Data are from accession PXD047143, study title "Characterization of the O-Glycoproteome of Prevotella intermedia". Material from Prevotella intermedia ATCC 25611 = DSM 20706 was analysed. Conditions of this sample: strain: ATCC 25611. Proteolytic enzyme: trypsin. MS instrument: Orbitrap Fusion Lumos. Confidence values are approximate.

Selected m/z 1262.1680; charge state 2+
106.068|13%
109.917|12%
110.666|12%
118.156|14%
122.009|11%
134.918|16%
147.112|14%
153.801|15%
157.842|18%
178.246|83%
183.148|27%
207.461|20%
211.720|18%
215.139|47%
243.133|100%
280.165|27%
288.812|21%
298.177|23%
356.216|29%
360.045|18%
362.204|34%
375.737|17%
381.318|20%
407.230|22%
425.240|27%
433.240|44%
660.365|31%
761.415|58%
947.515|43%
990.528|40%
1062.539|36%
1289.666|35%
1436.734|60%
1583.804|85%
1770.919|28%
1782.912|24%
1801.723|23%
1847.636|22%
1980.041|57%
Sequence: ELISTPISVFFNIDK[Carboxymethyl]TNIASQK
P(correct): 75%
Assignments: 147.112 -> y1, 362.204 -> y3, 433.240 -> y4, 660.365 -> y6, 761.415 -> y7, 947.515 -> y8, 1062.539 -> y9, 1289.666 -> y11, 1436.734 -> y12, 1583.804 -> y13, 1980.041 -> y17, 990.528 -> y17^2, 243.133 -> b2, 356.216 -> b3, 425.240 -> b4-H2O, 215.139 -> a2, 280.165 -> internal PIS-H2O, 298.177 -> internal PIS